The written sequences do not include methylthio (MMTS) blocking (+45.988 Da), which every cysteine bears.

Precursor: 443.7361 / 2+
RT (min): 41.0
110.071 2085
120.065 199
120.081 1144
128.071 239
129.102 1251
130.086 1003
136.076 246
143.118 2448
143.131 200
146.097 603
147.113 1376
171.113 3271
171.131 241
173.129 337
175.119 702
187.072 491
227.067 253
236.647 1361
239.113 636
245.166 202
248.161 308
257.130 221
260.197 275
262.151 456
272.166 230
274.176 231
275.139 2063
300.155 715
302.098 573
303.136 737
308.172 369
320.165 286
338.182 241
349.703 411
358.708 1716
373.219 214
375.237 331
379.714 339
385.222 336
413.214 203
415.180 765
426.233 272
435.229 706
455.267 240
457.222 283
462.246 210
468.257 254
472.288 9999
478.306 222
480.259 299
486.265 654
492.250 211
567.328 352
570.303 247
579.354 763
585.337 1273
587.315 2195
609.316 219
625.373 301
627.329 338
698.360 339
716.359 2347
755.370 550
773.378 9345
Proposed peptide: LGEDPLSR
Confidence: 99%
Modified residues: none; Elemental formula: C37H63N11O14; Theoretical neutral mass: 885.4556 Da; Precursor error: +2.3 ppm; Bonds covered: 7 of 7; From protein: Eukaryotic translation initiation factor 3 subunit A (Eif3a, Q1JU68); Protein's organism: Rattus norvegicus
Labelled peaks: y4 = 472.288, y7 = 773.378, b2 = 171.113, a2 = 143.118, y6 = 716.359, y5 = 587.315, y4++ = 236.647, b4 = 415.180, b3 = 300.155, y1 = 175.119, internal GED = 302.098, y7-H2O = 755.370, internal GE = 187.072, y2 = 262.151, y3 = 375.237

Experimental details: Species: Rattus norvegicus. The study asks how a spontaneous nonsense mutation in the Tuft1 gene, found in the BXH6 recombinant inbred rat strain, affects glucose and lipid metabolism. Liver proteomes of four wild-type and four Tuft1 mutant BXH6 rats were compared by label-free DDA proteomics. The sample: strain: BXH6 recombinant inbred; material: liver; genotype: Tuft1 nonsense mutant. Proteins were digested with trypsin. The fragmentation method was HCD, and the measurements were made on Orbitrap Exploris 480.